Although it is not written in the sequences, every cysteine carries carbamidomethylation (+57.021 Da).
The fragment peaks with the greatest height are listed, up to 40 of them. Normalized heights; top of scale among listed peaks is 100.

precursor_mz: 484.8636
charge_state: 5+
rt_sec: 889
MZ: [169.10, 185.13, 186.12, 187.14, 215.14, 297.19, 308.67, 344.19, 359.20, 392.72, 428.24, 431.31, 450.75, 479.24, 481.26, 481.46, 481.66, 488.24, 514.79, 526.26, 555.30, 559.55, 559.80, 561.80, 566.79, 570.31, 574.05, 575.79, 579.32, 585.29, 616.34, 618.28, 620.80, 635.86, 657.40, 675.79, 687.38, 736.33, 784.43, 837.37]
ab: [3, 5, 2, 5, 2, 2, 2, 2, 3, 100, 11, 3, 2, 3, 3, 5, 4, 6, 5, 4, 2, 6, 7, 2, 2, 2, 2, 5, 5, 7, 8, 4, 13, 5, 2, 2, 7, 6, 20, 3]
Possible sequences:
#1 GKTKDRDYSVLEKENPEKRK - highly likely, 90%
Modifications: none
Molecular formula: C103H174N32O35
Theoretical neutral mass: 2419.2819 Da
Precursor error: -0.1 ppm
Intensity explained: 19%
Cleavages seen: 8 of 19
Protein: E3 ubiquitin-protein ligase RBBP6 (RBBP6, Q7Z6E9)
Residues: 1401-1420
Order not fixed by the main ion series: G1-K2, T3-S9, E14-N15, P16-E17, K18-K20
Peak labels: 169.10: b(2)-NH3+, 186.12: b(2)+, 431.31: y(3)+, 450.75: y(7)++, 481.26: precursor-H2O^5, 481.46: precursor-NH3^5, 481.66: precursor-NH3^5 isotope, 514.79: y(8)++, 526.26: b(9)++, 566.79: b(10)-H2O++, 570.31: y(9)-H2O++, 575.79: b(10)++, 579.32: y(9)++, 635.86: y(10)++, 657.40: y(5)+

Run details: The sample comes from Homo sapiens. Recorded for this sample: strain: HEK293T; material: cells. Enzyme used for proteolysis: trypsin. Note that fragmentation was by HCD.